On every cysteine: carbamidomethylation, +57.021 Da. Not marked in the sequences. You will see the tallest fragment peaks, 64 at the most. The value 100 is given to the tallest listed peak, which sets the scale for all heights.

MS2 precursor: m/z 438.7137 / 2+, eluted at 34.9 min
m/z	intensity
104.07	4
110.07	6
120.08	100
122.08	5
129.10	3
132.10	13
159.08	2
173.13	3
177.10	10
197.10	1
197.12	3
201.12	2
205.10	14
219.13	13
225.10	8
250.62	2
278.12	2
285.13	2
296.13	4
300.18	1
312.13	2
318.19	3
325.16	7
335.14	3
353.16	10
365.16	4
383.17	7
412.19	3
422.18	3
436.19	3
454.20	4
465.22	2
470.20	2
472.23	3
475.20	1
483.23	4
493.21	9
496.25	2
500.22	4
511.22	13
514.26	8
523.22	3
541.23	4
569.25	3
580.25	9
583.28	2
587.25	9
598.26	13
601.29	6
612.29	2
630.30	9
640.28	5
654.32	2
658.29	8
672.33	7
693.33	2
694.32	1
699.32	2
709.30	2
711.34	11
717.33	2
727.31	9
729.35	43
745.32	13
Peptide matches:
1. FGASHSASL | 0.99
Monoisotopic mass: 875.4137 Da; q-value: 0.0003; Protein match: Polycomb group protein ASXL1 (ASXL1, Q8IXJ9); Protein positions: 1480-1488
Fragment assignments: 110.07 = Imm-H | 120.08 = Imm-F | 132.10 = y1 | 159.08 = int AS | 177.10 = a2 | 197.10 = int SH-CO | 201.12 = y2-H2O | 205.10 = b2 | 219.13 = y2 | 225.10 = int SH | 250.62 = b5^2 | 278.12 = int ASH-H2O | 285.13 = b6-H2O^2 | 296.13 = int ASH | 312.13 = int SHS | 353.16 = int GASH | 383.17 = int ASHS | 472.23 = a5 | 496.25 = y5-H2O | 500.22 = b5 | 514.26 = y5 | 583.28 = y6-H2O | 587.25 = b6 | 601.29 = y6 | 630.30 = a7 | 640.28 = b7-H2O | 654.32 = y7-H2O | 658.29 = b7 | 672.33 = y7 | 711.34 = y8-H2O | 717.33 = a8 | 727.31 = b8-H2O | 729.35 = y8 | 745.32 = b8

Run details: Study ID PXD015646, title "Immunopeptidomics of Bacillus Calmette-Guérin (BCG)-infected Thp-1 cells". Sample details: organism: Homo sapiens infected with Mycobacterium bovis BCG; strain: THP-1; material: macrophage-like cells (PMA-differentiated); treatment: infection with BCG-GFP; extract: HLA class I-bound peptides (W6/32 immunoprecipitation); fraction: pooled odd HPLC fractions. The samples were not digested with a protease. Data were collected on Orbitrap Fusion Lumos.